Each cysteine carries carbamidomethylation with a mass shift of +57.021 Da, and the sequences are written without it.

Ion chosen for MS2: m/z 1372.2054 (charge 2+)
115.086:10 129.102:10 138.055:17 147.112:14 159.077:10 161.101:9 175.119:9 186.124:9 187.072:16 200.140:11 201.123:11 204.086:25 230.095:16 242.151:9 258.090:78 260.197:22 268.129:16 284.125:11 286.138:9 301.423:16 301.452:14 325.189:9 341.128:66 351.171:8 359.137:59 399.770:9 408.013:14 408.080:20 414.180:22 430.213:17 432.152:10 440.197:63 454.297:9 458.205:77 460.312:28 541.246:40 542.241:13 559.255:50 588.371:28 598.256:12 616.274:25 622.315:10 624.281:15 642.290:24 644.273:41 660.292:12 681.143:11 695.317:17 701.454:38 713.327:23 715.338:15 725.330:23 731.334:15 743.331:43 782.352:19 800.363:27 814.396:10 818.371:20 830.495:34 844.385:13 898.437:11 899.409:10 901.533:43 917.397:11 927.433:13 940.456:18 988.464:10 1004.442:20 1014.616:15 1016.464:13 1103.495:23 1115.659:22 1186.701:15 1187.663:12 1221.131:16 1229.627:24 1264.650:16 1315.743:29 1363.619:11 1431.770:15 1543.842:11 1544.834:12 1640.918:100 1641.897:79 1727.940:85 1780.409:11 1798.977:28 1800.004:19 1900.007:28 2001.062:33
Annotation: {"129.102": "y1-H2O", "147.112": "y1", "159.077": "a2", "187.072": "b2", "260.197": "y2", "268.129": "b3-H2O", "286.138": "b3", "341.128": "PCT-H2O internal", "359.137": "PCT internal", "458.205": "VPCT internal", "460.312": "y4", "559.255": "PCTVT internal", "588.371": "y5", "616.274": "a6", "644.273": "b6", "701.454": "y6", "715.338": "a7", "725.330": "b7-H2O", "743.331": "b7", "830.495": "y7", "844.385": "b8", "901.533": "y8", "927.433": "b9-H2O", "1014.616": "y9", "1016.464": "b10", "1103.495": "b11", "1115.659": "y10", "1186.701": "y11", "1221.131": "y23-NH3^2+", "1229.627": "y23^2+", "1315.743": "y12", "1543.842": "y14", "1544.834": "y14 iso1", "1640.918": "y15", "1727.940": "y16", "1798.977": "y17", "1900.007": "y18", "2001.062": "y19"}
Possible peptides:
* GEVPCTVTTASPLDEATLAELQTVLK (prob. 99%)
PTMs: only the fixed ones
Formula: C118H199N29O43S
Monoisotopic mass: 2742.3997 Da
Precursor error: -1.3 ppm

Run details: Derived from Equus caballus. Digestion was done with trypsin. Measured on Q Exactive HF (HCD).